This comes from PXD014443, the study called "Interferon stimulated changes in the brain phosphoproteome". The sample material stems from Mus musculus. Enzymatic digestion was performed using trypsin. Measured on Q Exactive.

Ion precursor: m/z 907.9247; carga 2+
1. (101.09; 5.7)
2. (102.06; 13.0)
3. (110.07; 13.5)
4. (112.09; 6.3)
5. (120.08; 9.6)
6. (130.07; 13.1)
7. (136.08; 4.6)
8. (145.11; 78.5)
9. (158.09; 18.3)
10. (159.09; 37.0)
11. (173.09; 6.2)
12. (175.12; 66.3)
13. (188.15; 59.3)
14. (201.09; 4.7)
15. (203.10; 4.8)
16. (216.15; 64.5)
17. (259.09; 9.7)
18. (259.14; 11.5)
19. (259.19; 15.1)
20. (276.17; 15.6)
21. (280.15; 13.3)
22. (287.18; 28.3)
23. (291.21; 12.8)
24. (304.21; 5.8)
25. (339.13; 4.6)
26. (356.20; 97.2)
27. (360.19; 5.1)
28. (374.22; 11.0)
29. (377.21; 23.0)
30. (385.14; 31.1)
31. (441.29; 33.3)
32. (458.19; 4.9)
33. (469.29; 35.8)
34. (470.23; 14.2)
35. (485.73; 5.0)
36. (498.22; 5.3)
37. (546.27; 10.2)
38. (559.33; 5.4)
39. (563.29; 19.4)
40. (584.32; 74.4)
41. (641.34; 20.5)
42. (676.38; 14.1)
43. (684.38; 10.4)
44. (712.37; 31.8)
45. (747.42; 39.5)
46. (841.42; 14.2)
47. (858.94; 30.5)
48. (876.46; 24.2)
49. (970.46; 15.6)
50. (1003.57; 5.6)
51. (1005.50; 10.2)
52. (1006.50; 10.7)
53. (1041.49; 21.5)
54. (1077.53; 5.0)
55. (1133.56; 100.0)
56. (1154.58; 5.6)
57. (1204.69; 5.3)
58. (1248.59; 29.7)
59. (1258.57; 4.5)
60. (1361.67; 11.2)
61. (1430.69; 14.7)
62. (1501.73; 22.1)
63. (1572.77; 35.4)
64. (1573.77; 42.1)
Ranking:
  [iTRAQ4plex]-AAS[Phospho]LDGAEEALWTTR | secure, 99%
Modifications: an iTRAQ 4-plex tag on the N-terminus and phosphorylation on S3; Backbone bonds with an ion: 13 of 14; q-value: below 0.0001; Precursor neutral mass: 1813.835 Da; Order not fixed by the main ion series: G6-A7
Annotated peaks:
  102.06 imm. E
  112.09 imm. R-NH3
  145.11 intact tag
  158.09 y1-NH3+
  159.09 imm. W
  173.09 internal AE-CO
  175.12 y1+
  188.15 a1+
  201.09 internal AE
  203.10 internal TT
  216.15 b1+
  259.09 internal EE
  259.14 y2-NH3+
  259.19 a2+
  276.17 y2+
  287.18 b2+
  356.20 b3-H3PO4+
  360.19 y3-NH3+
  377.21 y3+
  469.29 b4-H3PO4+
  546.27 y4-NH3+
  563.29 y4+
  584.32 b5-H3PO4+
  641.34 b6-H3PO4+
  676.38 y5+
  712.37 b7-H3PO4+
  747.42 y6+
  841.42 b8-H3PO4+
  858.94 parent-H3PO4++
  876.46 y7+
  970.46 b9-H3PO4+
  1005.50 y8+
  1006.50 y8+ M+1
  1041.49 b10-H3PO4+
  1133.56 y10+
  1154.58 b11-H3PO4+
  1248.59 y11+
  1361.67 y12+
  1430.69 y13-H3PO4+
  1501.73 y14-H3PO4+